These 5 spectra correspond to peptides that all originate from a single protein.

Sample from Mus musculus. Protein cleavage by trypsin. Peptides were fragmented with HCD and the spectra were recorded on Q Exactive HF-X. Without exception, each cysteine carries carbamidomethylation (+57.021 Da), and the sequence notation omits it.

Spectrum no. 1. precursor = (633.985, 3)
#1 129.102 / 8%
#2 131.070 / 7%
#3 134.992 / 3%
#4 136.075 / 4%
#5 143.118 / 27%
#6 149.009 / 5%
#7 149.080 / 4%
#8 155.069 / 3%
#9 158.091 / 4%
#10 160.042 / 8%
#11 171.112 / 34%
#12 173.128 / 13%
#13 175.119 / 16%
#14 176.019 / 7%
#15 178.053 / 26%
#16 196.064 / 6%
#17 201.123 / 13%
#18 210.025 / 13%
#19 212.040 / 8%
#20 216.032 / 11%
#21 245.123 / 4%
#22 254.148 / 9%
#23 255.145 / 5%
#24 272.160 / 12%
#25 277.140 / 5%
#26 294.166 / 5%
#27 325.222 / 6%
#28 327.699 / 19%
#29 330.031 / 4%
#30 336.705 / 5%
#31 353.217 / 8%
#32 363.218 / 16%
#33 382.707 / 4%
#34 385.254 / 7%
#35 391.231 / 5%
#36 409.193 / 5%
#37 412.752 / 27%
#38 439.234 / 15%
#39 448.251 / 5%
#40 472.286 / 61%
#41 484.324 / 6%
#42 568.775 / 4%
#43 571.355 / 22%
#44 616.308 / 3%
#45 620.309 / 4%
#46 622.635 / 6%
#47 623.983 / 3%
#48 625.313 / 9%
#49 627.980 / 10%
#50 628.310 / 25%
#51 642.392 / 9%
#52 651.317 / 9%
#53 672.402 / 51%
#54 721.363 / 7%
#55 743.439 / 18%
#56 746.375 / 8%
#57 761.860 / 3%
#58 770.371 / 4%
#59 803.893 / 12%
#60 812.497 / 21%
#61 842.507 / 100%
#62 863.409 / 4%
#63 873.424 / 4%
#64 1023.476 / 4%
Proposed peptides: {"HRDLELSGDRSWSVSR": "almost certain"}
Assigned peaks:
m/z 628.310: prec-NH3+++
m/z 175.119: y1
m/z 439.234: y7++
m/z 803.893: y14++
m/z 627.980: prec-H2O+++
m/z 651.317: b5
m/z 625.313: y11++
m/z 746.375: y13++
m/z 721.363: y6
m/z 277.140: b2-NH3
m/z 294.166: b2
m/z 409.193: b3
m/z 448.251: y4
m/z 1023.476: b9
m/z 863.409: b15++
m/z 568.775: y10++
m/z 770.371: b13++
m/z 158.091: y1-NH3
m/z 245.123: y2-NH3
m/z 873.424: y15-NH3++
m/z 382.707: b6++
m/z 616.308: y5-H2O
m/z 761.860: b13-NH3++

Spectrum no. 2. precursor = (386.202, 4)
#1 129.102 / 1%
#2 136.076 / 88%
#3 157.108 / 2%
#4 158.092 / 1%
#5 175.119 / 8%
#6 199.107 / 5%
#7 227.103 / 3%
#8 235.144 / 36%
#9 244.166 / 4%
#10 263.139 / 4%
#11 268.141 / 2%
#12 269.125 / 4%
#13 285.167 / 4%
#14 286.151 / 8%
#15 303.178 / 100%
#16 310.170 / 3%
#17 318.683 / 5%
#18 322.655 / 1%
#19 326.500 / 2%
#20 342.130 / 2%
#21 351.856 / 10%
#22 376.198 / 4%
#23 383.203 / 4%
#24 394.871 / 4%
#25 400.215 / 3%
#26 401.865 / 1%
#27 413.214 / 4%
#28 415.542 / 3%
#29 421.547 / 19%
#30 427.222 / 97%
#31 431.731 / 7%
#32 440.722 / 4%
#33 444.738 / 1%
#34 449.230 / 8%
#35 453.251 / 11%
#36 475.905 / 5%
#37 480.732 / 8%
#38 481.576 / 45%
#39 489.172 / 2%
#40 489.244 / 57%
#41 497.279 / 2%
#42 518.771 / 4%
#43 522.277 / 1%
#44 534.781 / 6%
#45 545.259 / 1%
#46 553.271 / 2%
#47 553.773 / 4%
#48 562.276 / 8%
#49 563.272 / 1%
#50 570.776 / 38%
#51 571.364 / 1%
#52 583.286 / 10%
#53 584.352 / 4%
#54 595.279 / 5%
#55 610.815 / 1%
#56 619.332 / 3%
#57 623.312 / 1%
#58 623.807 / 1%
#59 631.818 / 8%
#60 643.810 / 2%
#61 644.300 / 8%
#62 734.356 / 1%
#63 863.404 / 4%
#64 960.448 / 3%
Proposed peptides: {"VYPERPRPEDQR": "almost certain"}
Assigned peaks:
m/z 303.178: y2
m/z 427.222: y10+++
m/z 136.076: imm. Y
m/z 481.576: y11+++
m/z 235.144: a2
m/z 583.286: y9-NH3++
m/z 351.856: y8+++
m/z 644.300: y5
m/z 449.230: y7++
m/z 631.818: y10-NH3++
m/z 175.119: y1
m/z 286.151: y2-NH3
m/z 199.107: internal-PE-CO
m/z 440.722: y7-NH3++
m/z 518.771: y8-NH3++
m/z 383.203: internal-PER
m/z 285.167: y2-H2O
m/z 263.139: b2
m/z 394.871: y9+++
m/z 227.103: internal-PE
m/z 157.108: y1-H2O
m/z 342.130: internal-PED
m/z 322.655: y5++
m/z 158.092: y1-NH3

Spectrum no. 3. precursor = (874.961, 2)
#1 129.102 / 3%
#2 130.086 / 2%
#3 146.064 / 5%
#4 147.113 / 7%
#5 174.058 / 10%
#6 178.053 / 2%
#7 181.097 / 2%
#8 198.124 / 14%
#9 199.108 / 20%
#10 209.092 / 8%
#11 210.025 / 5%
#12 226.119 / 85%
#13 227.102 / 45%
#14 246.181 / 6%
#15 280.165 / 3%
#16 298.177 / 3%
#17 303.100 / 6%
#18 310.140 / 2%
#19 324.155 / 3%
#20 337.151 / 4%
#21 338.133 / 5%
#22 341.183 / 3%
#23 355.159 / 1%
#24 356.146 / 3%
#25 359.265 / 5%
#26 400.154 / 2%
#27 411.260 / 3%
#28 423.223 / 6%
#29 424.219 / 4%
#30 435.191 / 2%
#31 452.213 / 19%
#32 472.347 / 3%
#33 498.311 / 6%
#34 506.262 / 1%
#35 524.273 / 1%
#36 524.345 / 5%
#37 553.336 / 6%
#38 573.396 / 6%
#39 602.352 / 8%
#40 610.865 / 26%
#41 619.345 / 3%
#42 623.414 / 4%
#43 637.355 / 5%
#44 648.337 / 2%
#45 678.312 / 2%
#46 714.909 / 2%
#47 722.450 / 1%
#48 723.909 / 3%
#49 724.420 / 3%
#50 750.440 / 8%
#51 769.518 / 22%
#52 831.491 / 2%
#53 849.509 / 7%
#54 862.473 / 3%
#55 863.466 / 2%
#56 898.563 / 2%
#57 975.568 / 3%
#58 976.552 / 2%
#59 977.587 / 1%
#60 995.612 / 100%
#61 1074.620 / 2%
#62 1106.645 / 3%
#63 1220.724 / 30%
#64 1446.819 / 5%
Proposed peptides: {"[+42.0106]-MEPEPQPEPVTLLVK": "almost certain"}
Assigned peaks:
m/z 995.612: y9
m/z 226.119: internal-PQ
m/z 227.102: internal-EP
m/z 1220.724: y11
m/z 610.865: y11++
m/z 769.518: y7
m/z 199.108: internal-EP-CO
m/z 452.213: internal-PEPQ
m/z 198.124: internal-PQ-CO
m/z 174.058: b1
m/z 602.352: y11-NH3++
m/z 209.092: internal-EP-H2O
m/z 147.113: y1
m/z 573.396: y5
m/z 423.223: internal-PEPV
m/z 303.100: b2
m/z 498.311: y9++
m/z 553.336: y10-H2O++
m/z 246.181: y2
m/z 359.265: y3
m/z 1446.819: y13
m/z 146.064: a1
m/z 338.133: internal-EPE-H2O
m/z 524.345: internal-PVTLL
m/z 637.355: internal-PEPVTL
m/z 337.151: internal-EPQ-H2O
m/z 623.414: internal-PVTLLV
m/z 723.909: y13++
m/z 1106.645: y10-NH3
m/z 472.347: y4
m/z 356.146: internal-EPE
m/z 411.260: internal-PVTL
m/z 129.102: y1-H2O
m/z 298.177: internal-PVT
m/z 280.165: internal-PVT-H2O
m/z 324.155: internal-PEP
m/z 648.337: internal-PQPEPV
m/z 898.563: y8
m/z 714.909: y13-H2O++
m/z 400.154: b3
m/z 678.312: internal-PEPQPE
m/z 130.086: y1-NH3
m/z 524.273: internal-PEPVT
m/z 355.159: internal-EPQ

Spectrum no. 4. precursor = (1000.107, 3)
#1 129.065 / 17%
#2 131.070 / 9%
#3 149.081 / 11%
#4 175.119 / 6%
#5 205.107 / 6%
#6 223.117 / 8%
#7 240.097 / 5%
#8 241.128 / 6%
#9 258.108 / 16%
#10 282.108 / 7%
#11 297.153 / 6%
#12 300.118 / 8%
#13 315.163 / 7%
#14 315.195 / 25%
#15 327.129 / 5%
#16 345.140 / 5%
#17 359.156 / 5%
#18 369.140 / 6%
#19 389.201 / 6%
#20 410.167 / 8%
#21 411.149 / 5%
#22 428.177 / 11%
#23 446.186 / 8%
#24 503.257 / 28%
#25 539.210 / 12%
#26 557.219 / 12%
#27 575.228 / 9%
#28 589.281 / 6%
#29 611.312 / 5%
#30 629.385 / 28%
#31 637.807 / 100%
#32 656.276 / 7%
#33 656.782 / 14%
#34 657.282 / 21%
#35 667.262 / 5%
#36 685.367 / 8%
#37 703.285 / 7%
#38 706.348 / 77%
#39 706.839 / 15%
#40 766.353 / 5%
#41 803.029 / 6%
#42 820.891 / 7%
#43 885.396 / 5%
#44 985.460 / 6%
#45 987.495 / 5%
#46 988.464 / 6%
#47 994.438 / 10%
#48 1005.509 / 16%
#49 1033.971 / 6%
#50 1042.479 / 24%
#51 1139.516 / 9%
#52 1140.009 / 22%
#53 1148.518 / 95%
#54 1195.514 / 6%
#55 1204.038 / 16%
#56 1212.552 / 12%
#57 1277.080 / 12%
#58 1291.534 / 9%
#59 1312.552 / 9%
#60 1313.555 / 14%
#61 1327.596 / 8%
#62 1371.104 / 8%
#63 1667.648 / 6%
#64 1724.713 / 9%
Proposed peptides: {"GAESTEQPDNSNQTQHPGDSSSDGLRQR": "almost certain"}
Assigned peaks:
m/z 637.807: y12++
m/z 1148.518: y21++
m/z 706.348: y13++
m/z 629.385: y5
m/z 503.257: y9++
m/z 315.195: y5++
m/z 1042.479: y19++
m/z 1140.009: y21-NH3++
m/z 129.065: b2
m/z 1204.038: y22-NH3++
m/z 258.108: b3
m/z 1005.509: y9
m/z 557.219: b6-H2O
m/z 1212.552: y22++
m/z 1277.080: y23++
m/z 428.177: b5-H2O
m/z 994.438: prec-NH3+++
m/z 1139.516: y21-H2O++
m/z 1724.713: b16
m/z 575.228: b6
m/z 446.186: b5
m/z 1371.104: y25++
m/z 1327.596: y24++
m/z 703.285: b7
m/z 820.891: y15++
m/z 1033.971: y19-NH3++
m/z 589.281: y11++
m/z 985.460: y18++
m/z 175.119: y1
m/z 987.495: y9-H2O
m/z 240.097: b3-H2O
m/z 345.140: b4
m/z 359.156: internal-TEQ
m/z 327.129: b4-H2O

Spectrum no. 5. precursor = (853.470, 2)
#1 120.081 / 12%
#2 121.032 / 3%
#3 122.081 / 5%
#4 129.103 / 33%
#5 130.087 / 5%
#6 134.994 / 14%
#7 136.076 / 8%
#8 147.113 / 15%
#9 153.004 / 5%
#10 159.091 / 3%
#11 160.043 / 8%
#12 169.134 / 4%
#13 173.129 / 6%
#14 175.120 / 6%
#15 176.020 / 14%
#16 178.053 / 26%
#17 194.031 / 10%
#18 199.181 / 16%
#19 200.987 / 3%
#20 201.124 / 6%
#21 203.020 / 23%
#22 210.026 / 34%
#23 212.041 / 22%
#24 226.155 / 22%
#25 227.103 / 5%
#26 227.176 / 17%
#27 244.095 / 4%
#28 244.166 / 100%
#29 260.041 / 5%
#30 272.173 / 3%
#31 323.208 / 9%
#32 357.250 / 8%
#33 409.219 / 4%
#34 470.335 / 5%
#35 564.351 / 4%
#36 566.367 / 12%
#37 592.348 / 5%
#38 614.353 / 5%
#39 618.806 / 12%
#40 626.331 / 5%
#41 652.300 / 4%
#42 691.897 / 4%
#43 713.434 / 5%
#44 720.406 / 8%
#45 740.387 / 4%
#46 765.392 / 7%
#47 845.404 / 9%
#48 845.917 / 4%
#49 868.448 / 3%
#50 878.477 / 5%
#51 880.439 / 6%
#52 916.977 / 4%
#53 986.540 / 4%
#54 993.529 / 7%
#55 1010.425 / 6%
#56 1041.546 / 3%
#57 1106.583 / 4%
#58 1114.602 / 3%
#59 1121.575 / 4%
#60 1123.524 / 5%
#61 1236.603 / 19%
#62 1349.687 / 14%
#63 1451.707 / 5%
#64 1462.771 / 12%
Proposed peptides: {"LLLDHQCLQDLLPK": "almost certain"}
Assigned peaks:
m/z 244.166: y2
m/z 129.103: y1-H2O
m/z 226.155: y2-H2O
m/z 1236.603: b10
m/z 227.176: b2
m/z 199.181: a2
m/z 147.113: y1
m/z 1349.687: b11
m/z 618.806: b10++
m/z 1462.771: b12
m/z 357.250: y3
m/z 720.406: b6
m/z 993.529: b8
m/z 880.439: b7
m/z 470.335: y4
m/z 130.087: y1-NH3
m/z 592.348: b5
m/z 626.331: y10++
m/z 740.387: y12++
m/z 244.095: internal-QD
m/z 1121.575: b9
m/z 986.540: y8
m/z 564.351: a5
m/z 1114.602: y9

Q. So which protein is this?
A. Homocysteine-responsive endoplasmic reticulum-resident ubiquitin-like domain member 1 protein (Herpud1, Q9JJK5).

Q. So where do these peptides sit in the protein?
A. MEPEPQPEPVTLLVK (1-15), HRDLELSGDRSWSVSR (21-36), VYPERPRPEDQR (44-55), LLLDHQCLQDLLPK (62-75), GAESTEQPDNSNQTQHPGDSSSDGLRQR (101-128).

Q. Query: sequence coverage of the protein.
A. 85 of the 391 residues, or 22%.